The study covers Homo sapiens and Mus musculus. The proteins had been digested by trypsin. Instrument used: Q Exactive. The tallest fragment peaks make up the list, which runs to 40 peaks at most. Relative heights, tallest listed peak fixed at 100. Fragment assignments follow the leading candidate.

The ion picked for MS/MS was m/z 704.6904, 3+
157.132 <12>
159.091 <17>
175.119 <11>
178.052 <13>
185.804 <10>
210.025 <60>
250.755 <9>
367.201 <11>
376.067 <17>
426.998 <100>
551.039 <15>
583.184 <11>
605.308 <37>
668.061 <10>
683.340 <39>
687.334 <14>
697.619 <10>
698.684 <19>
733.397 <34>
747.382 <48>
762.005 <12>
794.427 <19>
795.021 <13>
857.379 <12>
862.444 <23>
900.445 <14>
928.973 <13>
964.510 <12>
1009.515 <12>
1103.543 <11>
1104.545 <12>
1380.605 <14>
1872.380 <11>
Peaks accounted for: 175.12 = y1; 367.20 = y6^2; 605.31 = y5; 683.34 = y12^2; 698.68 = prec-18^3; 733.40 = y6; 747.38 = b7; 862.44 = y7; 1009.52 = y8; 1103.54 = b11; 1104.55 = b11 M+1
Rank 1: GAFSRLDPTGTFEKEMIGR
Conf.: fairly confident, 90%
Other candidates: none in contention
PTMs: none
Precursor mass error: +1.1 ppm
Explained intensity: 38%
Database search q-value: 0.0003
Source protein: 2,4-dienoyl-CoA reductase [(3E)-enoyl-CoA-producing], mitochondrial (DECR1, Q16698)
Location: 247-265
Taxon: Homo sapiens
Precursor neutral mass: 2111.049 Da
Order taken from the database: G1-D7, P8-T11, E15-G18